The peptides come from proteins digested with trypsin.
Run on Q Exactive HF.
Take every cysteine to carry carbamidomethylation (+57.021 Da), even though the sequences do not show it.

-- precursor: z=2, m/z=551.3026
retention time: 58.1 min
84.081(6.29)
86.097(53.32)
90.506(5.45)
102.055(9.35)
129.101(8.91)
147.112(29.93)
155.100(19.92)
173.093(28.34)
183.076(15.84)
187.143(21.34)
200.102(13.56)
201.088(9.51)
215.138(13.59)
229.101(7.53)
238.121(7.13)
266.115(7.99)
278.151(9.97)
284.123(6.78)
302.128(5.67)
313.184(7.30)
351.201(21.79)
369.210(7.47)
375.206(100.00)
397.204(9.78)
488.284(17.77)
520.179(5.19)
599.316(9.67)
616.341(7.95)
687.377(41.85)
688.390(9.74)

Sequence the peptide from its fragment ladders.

Since the precursor at m/z 551.3026 has charge 2+, its neutral mass is 1100.591 Da.

The y series is read from the C-terminus and starts from water plus a proton (19.018):
y1 147.112: +128.094 = K
y2 278.151: +131.039 = M
y3 375.206: +97.055 = P
y4 488.284: +113.078 = L/I
y5 616.341: +128.057 = Q
y6 687.377: +71.036 = A
Subtracting the last y ion from MH+: 414.22 = a gap of unknown composition

b series (read from the N-terminus; start 1.007, a proton):
b2 201.088: +200.081 = a gap that fits A + E (order open)
b3 302.128: +101.040 = T

The complement of y 687.377 lies 113.10 from b 302.128: L/I

The steps fix [200.081 Da]TLAQLPMK, where a mass stands for residues that they leave open. L stands for leucine or isoleucine, which have the same mass.

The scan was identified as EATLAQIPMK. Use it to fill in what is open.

200.081: EA, 200.080 by calculation
Total: 1100.590 Da calculated, 1100.591 Da from the precursor.

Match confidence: 99%
Annotated peaks: y1 = 147.112, y2 = 278.151, y3 = 375.206, y4 = 488.284, y5 = 616.341, y6 = 687.377, b2 = 201.088, b3 = 302.128, y1-H2O = 129.101, y5-NH3 = 599.316, b2-H2O = 183.076, b3-H2O = 284.123, b4-H2O = 397.204, a1 = 102.055, a2 = 173.093, int TL-CO = 187.143, int AQ = 200.102, int TL = 215.138, int LAQ = 313.184, imm(K-NH3) = 84.081, imm(L/I) = 86.097